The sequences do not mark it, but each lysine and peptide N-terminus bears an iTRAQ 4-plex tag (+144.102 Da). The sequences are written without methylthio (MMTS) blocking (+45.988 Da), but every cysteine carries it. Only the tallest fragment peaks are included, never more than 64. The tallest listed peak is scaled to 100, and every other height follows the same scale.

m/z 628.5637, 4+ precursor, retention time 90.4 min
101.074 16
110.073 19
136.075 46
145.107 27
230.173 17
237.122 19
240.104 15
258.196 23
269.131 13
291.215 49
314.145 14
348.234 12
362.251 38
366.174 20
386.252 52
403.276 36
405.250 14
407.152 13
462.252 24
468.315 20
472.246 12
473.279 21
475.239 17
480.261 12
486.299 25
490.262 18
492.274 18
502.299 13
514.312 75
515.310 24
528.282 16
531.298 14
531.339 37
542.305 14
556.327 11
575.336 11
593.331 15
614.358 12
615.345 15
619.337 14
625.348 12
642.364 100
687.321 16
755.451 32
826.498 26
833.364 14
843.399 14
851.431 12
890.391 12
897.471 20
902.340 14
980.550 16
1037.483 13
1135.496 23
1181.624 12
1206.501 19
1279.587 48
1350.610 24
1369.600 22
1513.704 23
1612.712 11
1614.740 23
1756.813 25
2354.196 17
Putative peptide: LQQQLAATYAPERECEQAK
Match confidence: 99%
Other candidates: none close
Calculated monoisotopic mass: 2510.2501 Da | Backbone bonds with an ion: 12 of 18 | Protein: Alpha-glucan family phosphorylase (DN052_00435, A0A2W1KGM1) | Species: Acidithiobacillus ferrooxidans
Annotated peaks: 291.22 = y1 | 362.25 = y2 | 1279.59 = y9 | 1350.61 = y10 | 1513.70 = y11 | 1614.74 = y12 | 843.40 = y13^2 | 1756.81 = y14 | 258.20 = b1 | 386.25 = b2 | 514.31 = b3 | 642.36 = b4 | 755.45 = b5 | 826.50 = b6 | 473.28 = y3-NH3 | 625.35 = b4-NH3 | 980.55 = b8-H2O | 136.08 = immonium Y

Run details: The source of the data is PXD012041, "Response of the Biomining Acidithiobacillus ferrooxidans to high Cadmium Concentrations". Sample: Acidithiobacillus ferrooxidans ATCC 53993. Digestion enzyme: trypsin. Mass spectrometer used: TripleTOF 5600.